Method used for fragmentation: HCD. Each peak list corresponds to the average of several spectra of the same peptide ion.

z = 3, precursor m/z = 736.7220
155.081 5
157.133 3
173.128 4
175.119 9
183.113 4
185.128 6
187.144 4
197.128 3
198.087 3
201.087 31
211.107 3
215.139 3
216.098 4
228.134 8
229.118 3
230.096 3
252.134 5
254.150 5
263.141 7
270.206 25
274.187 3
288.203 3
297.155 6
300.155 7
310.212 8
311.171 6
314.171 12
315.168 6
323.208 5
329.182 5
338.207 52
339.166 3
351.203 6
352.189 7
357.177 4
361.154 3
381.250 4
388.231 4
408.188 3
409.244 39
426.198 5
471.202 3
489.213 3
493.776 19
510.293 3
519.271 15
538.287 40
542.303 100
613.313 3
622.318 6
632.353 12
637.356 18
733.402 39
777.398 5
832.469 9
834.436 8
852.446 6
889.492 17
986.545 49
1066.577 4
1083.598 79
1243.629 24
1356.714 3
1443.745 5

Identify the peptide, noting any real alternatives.
* Q(-17.03)LLAEVQSIC(+57.02)PPGVTIMNVR: high, 99%

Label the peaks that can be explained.
175.119 -> y1; 274.187 -> y2; 388.231 -> y3; 519.271 -> y4; 632.353 -> y5; 733.402 -> y6; 832.469 -> y7; 889.492 -> y8; 986.545 -> y9; 493.776 -> y9²⁺; 1083.598 -> y10; 542.303 -> y10²⁺; 1243.629 -> y11; 622.318 -> y11²⁺; 1356.714 -> y12; 1443.745 -> y13; 338.207 -> b3; 409.244 -> b4; 538.287 -> b5; 637.356 -> b6; 852.446 -> b8; 1066.577 -> y10-NH3; 613.313 -> y11-H2O²⁺; 777.398 -> y14-H2O²⁺; 834.436 -> b8-H2O; 197.128 -> a2; 310.212 -> a3; 381.250 -> a4; 510.293 -> a5; 155.081 -> internal PG; 157.133 -> internal LA-CO; 185.128 -> internal LA; 187.144 -> internal TI-CO; 198.087 -> internal QS-H2O; 201.087 -> internal AE; 211.107 -> internal EV-H2O; 215.139 -> internal TI; 216.098 -> internal QS; 228.134 -> internal VQ; 229.118 -> internal EV; 252.134 -> internal PPG; 254.150 -> internal PGV; 297.155 -> internal VQS-H2O; 300.155 -> internal AEV; 311.171 -> internal QSI-H2O; 314.171 -> internal LAE; 315.168 -> internal VQS; 329.182 -> internal QSI; 339.166 -> internal EVQ-H2O; 351.203 -> internal PPGV; 357.177 -> internal EVQ; 361.154 -> internal SIC(+57.02); 489.213 -> internal QSIC(+57.02)